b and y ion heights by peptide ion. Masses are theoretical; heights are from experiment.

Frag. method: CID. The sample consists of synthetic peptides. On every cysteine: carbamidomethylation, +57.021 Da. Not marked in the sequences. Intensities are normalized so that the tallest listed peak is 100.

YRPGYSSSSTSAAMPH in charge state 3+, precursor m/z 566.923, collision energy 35
> m/z=253.130, h=26, ion=y2
> m/z=320.172, h=11, ion=b2
> m/z=357.666, h=11, ion=y7²⁺
> m/z=362.674, h=26, ion=b6²⁺
> m/z=384.170, h=32, ion=y3
> m/z=401.182, h=5, ion=y8²⁺
> m/z=406.190, h=11, ion=b7²⁺
> m/z=444.698, h=11, ion=y9²⁺
> m/z=449.706, h=26, ion=b8²⁺
> m/z=455.207, h=63, ion=y4
> m/z=474.246, h=11, ion=b4
> m/z=488.214, h=5, ion=y10²⁺
> m/z=493.222, h=32, ion=b9²⁺
> m/z=526.244, h=68, ion=y5
> m/z=531.730, h=11, ion=y11²⁺
> m/z=543.746, h=68, ion=b10²⁺
> m/z=587.262, h=58, ion=b11²⁺
> m/z=613.276, h=95, ion=y6
> m/z=622.781, h=63, ion=b12²⁺
> m/z=637.309, h=5, ion=b5
> m/z=658.299, h=100, ion=b13²⁺
> m/z=690.298, h=32, ion=y14²⁺
> m/z=714.324, h=32, ion=y7
> m/z=723.820, h=21, ion=b14²⁺
> m/z=724.341, h=32, ion=b6
> m/z=772.346, h=11, ion=b15²⁺
> m/z=801.356, h=11, ion=y8
> m/z=811.373, h=11, ion=b7
> m/z=898.405, h=42, ion=b8

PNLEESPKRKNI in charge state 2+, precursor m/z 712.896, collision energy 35
> m/z=212.103, h=15, ion=b2
> m/z=246.145, h=3, ion=y2
> m/z=325.187, h=11, ion=b3
> m/z=374.240, h=2, ion=y3
> m/z=378.248, h=21, ion=y6²⁺
> m/z=421.764, h=1, ion=y7²⁺
> m/z=448.230, h=2, ion=b8²⁺
> m/z=454.230, h=13, ion=b4
> m/z=526.280, h=2, ion=b9²⁺
> m/z=530.341, h=15, ion=y4
> m/z=550.807, h=11, ion=y9²⁺
> m/z=583.272, h=12, ion=b5
> m/z=590.328, h=40, ion=b10²⁺
> m/z=607.349, h=33, ion=y10²⁺
> m/z=647.349, h=100, ion=b11²⁺
> m/z=658.436, h=3, ion=y5
> m/z=664.370, h=87, ion=y11²⁺
> m/z=670.304, h=25, ion=b6
> m/z=755.489, h=42, ion=y6
> m/z=842.521, h=37, ion=y7
> m/z=895.452, h=4, ion=b8
> m/z=971.563, h=41, ion=y8
> m/z=1051.553, h=16, ion=b9
> m/z=1100.606, h=27, ion=y9
> m/z=1213.690, h=6, ion=y10

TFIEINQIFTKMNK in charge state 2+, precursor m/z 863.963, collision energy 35
> m/z=249.123, h=5, ion=b2
> m/z=261.156, h=7, ion=y2
> m/z=362.207, h=11, ion=b3
> m/z=392.196, h=20, ion=y3
> m/z=441.249, h=2, ion=y7²⁺
> m/z=491.250, h=22, ion=b4
> m/z=505.279, h=2, ion=y8²⁺
> m/z=520.291, h=14, ion=y4
> m/z=562.300, h=3, ion=y9²⁺
> m/z=604.334, h=23, ion=b5
> m/z=618.842, h=14, ion=y10²⁺
> m/z=621.339, h=36, ion=y5
> m/z=668.369, h=4, ion=b11²⁺
> m/z=683.363, h=35, ion=y11²⁺
> m/z=718.377, h=11, ion=b6
> m/z=733.889, h=15, ion=b12²⁺
> m/z=739.905, h=76, ion=y12²⁺
> m/z=768.407, h=61, ion=y6
> m/z=790.911, h=7, ion=b13²⁺
> m/z=813.440, h=18, ion=y13²⁺
> m/z=846.436, h=100, ion=b7
> m/z=881.491, h=29, ion=y7
> m/z=959.520, h=20, ion=b8
> m/z=1009.550, h=19, ion=y8
> m/z=1106.588, h=27, ion=b9
> m/z=1123.593, h=74, ion=y9
> m/z=1207.636, h=8, ion=b10
> m/z=1236.677, h=35, ion=y10
> m/z=1335.731, h=6, ion=b11
> m/z=1365.719, h=27, ion=y11
> m/z=1466.771, h=20, ion=b12
> m/z=1478.804, h=11, ion=y12
> m/z=1580.814, h=11, ion=b13

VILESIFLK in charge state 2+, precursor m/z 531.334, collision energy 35
> m/z=213.160, h=29, ion=b2
> m/z=260.197, h=2, ion=y2
> m/z=326.244, h=6, ion=b3
> m/z=407.265, h=3, ion=y3
> m/z=425.258, h=11, ion=y7²⁺
> m/z=455.286, h=3, ion=b4
> m/z=481.800, h=3, ion=y8²⁺
> m/z=520.349, h=4, ion=y4
> m/z=607.381, h=9, ion=y5
> m/z=655.403, h=2, ion=b6
> m/z=736.424, h=19, ion=y6
> m/z=849.508, h=100, ion=y7
> m/z=915.555, h=2, ion=b8
> m/z=962.592, h=2, ion=y8